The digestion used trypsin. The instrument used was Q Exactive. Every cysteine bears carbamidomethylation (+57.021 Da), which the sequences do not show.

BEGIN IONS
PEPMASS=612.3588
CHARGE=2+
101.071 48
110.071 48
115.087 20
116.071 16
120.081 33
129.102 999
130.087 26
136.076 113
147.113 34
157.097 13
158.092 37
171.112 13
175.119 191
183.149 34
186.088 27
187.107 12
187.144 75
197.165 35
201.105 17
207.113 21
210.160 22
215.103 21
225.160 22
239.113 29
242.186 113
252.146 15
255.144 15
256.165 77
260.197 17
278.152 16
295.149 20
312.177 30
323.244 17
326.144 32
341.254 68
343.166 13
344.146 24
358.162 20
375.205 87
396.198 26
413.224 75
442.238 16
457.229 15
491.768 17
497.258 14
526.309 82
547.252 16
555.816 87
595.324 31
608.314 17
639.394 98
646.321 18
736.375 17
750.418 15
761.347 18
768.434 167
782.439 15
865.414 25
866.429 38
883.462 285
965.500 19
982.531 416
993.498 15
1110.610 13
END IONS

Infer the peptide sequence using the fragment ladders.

Since the precursor at m/z 612.3588 has charge 2+, its neutral mass is 1222.703 Da.

y-ion ladder, read starting at the C-terminus, from H2O plus a proton (19.018):
y1 175.119: +156.101 = R
y2 312.177: +137.058 = H
y3 413.224: +101.047 = T
y4 526.309: +113.085 = L/I
y5 639.394: +113.085 = L/I
y6 768.434: +129.040 = E
y7 883.462: +115.028 = D
y8 982.531: +99.069 = V
Whole peptide (MH+) minus the last y ion: 241.18 = a gap consistent with K + L/I

Take a proton (1.007) as the start and read the b series from the N-terminus:
b2 242.186: +241.179 = a gap consistent with K + L/I
b3 341.254: +99.068 = V

Combined: [241.179]VDELLTHR. These steps give only the mass of each gap. I and L are not distinguished.

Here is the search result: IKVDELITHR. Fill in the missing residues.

241.179 = IK (calculated 241.179)
Calculated mass 1222.703 Da; observed 1222.703 Da.

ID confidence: 0.99
Matched peaks:
y8 982.531
y7 883.462
y1 175.119
y6 768.434
b2 242.186
y5 639.394
y9(2+) 555.816
y4 526.309
y3 413.224
b3 341.254
imm. H 110.071
y7-NH3 866.429
y1-NH3 158.092
y2 312.177
internal TH 239.113
y3-NH3 396.198
internal VDE 344.146
b2-NH3 225.160
internal VD 215.103
y2-NH3 295.149
internal DEL 358.162
y8-NH3 965.500
y8(2+) 491.768
b3-H2O 323.244
y7(2+) 442.238
internal VDEL 457.229
y6-H2O 750.418
internal VD-CO 187.107